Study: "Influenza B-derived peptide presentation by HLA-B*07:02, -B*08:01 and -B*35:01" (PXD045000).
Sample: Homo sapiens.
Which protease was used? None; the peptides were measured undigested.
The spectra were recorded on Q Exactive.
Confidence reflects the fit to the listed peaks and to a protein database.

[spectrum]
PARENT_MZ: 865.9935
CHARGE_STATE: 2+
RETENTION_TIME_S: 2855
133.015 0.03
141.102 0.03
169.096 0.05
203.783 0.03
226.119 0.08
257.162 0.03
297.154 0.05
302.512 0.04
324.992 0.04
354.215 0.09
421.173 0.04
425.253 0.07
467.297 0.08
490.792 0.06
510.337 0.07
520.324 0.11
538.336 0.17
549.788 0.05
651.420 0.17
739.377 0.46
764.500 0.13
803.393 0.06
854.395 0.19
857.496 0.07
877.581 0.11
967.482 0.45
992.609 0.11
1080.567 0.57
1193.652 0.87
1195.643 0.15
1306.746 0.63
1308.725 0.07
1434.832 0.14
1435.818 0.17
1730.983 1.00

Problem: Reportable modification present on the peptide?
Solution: No modification to report.

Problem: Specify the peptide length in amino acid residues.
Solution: Peptide length = 16 residues.

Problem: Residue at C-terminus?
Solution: A, alanine.

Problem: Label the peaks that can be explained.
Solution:
| m/z | ion |
|---|---|
| 739.377 | y7 |
| 854.395 | y8 +D |
| 967.482 | y9 +L |
| 1080.567 | y10 +I |
| 1193.652 | y11 +L |
| 1306.746 | y12 +L |
| 1434.832 | y13 +K |
| 169.096 | b2 +AP |
| 297.154 | b3 +Q |
| 425.253 | b4 +K |
| 538.336 | b5 +L |
| 651.420 | b6 +L |
| 764.500 | b7 +I |
| 877.581 | b8 +L |
| 992.609 | b9 +D |
| 520.324 | b5-18 |
| 141.102 | a2 |
| 510.337 | a5 |
| 857.496 | precursor-17^2+ |
| 1730.983 | precursor |
| 226.119 | internal-PQ |
| 257.162 | internal-QK |
| 354.215 | internal-PQK |
| 467.297 | internal-PQKL |

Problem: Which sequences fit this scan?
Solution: APQKLLILDARSYTAA
Confidence: very strong

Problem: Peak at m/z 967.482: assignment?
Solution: m/z 967.482 represents y9, namely the last 9 residues (LDARSYTAA), charge 1+.

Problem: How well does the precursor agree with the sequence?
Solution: theoretical_mz=865.9936; error=-0.1 ppm.